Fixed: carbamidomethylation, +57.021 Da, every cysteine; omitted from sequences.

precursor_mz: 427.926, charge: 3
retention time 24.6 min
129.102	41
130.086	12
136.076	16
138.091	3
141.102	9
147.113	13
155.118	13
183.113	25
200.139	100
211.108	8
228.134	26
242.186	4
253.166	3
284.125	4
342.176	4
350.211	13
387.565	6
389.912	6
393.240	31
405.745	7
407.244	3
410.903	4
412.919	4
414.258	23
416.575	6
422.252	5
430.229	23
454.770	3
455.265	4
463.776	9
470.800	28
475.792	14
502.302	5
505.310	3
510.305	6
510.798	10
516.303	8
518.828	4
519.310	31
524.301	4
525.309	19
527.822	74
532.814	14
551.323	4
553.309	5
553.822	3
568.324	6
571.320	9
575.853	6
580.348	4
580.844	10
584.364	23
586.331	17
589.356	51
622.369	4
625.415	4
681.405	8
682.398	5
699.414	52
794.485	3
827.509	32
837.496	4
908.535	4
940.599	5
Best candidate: NLNLKLRPGEK
Probability: 99%
Formula: C56H100N18O16 | Calculated monoisotopic mass: 1280.7565 Da | Share of listed intensity explained: 62% | Bonds covered: 8 of 10 | Precursor neutral mass: 1280.756 Da | Order taken from the database: P8-E10
Fragment assignments:
y1 +K 147.113
y4 +PGE 430.229
y5 +R 586.331
y6 +L 699.414
y6++ 350.211
y7 +K 827.509
y7++ 414.258
y8 +L 940.599
y8++ 470.800
y9++ +N 527.822
y10++ +L 584.364
y10+++ 389.912
b2 +NL 228.134
b3 +N 342.176
b4 +L 455.265
y1-H2O 129.102
y1-NH3 130.086
y6-H2O 681.405
y7-NH3++ 405.745
y9-NH3++ 519.310
y10-NH3++ 575.853
b2-NH3 211.108
a2 200.139
precursor-NH3+++ 422.252
internal-LK 242.186
internal-PGE 284.125

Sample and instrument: Fragmentation used: HCD. Sample: chemically synthesised peptides.